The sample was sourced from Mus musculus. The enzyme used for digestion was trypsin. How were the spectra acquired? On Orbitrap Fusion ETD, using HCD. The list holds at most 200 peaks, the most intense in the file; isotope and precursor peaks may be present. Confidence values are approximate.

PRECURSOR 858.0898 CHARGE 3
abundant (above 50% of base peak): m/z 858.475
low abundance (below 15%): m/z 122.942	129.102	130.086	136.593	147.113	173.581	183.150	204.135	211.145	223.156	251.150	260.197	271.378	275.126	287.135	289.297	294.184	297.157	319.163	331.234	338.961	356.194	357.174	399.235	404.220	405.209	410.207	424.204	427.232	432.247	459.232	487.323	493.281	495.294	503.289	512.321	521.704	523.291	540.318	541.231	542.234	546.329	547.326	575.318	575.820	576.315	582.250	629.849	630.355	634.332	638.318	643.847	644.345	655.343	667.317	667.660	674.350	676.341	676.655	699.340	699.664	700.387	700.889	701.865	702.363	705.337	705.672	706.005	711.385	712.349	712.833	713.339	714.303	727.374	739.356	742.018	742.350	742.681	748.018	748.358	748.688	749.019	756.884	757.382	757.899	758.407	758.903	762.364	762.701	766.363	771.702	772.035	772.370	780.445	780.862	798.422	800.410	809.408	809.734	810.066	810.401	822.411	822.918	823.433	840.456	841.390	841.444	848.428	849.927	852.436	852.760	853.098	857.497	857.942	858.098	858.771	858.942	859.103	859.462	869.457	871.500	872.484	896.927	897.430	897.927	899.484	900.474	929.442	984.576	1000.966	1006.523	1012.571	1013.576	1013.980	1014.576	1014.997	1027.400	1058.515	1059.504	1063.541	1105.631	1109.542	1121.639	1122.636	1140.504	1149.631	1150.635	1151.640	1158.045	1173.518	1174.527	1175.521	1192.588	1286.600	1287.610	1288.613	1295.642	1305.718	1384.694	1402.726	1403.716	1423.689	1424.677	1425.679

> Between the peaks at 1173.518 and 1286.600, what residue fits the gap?
That is a gap of 113.082, so it matches leucine or isoleucine (L/I) (residue mass 113.084).

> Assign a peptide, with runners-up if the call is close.
TSNRPLMVIHHLDEC(+45.99)PHSQALK 0.99

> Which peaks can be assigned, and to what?
858.10 is parent 3+, 1149.63 is b10, 1150.64 is b10 isotope, 1012.57 is b9, 1286.60 is y11, 1013.58 is b9 isotope, 643.85 is b11 2+, 899.48 is b8, 1192.59 is y20 2+, 1173.52 is y10, 1174.53 is y10 isotope, 644.35 is b11 2+ isotope, 575.32 is b10 2+, 984.58 is a9, 1151.64 is b10 2nd isotope, 1121.64 is a10, 780.45 is y7, 1287.61 is y11 isotope, 757.90 is b13 2+, 1288.61 is y11 2nd isotope, 1175.52 is y10 2nd isotope, 897.43 is b15 2+ isotope, 758.41 is b13 2+ isotope, 575.82 is b10 2+ isotope, 546.33 is y5, 897.93 is b15 2+ 2nd isotope, 129.10 is y1-H2O, 700.89 is b12 2+ isotope, 929.44 is y8, 1014.58 is b9 2nd isotope, 780.86 is y13 2+, 896.93 is b15 2+, 1013.98 is b17 2+, 758.90 is b13 2+ 2nd isotope, 331.23 is y3, 800.41 is b7, 1122.64 is a10 isotope, 700.39 is b12 2+, 147.11 is y1, 634.33 is PHSQAL internal, 287.14 is SQA internal, 130.09 is y1-NH3, 260.20 is y2, 459.23 is b4

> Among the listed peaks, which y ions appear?
y1, y2, y3, y5, y7, y8, y10, y11, y13 and y20.

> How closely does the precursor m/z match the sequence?
Error -1.3 ppm vs. calculated m/z 858.0909.

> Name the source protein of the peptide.
Anterior gradient protein 2 homolog (Agr2, O88312), residues 67 to 88.

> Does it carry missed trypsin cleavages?
None were missed.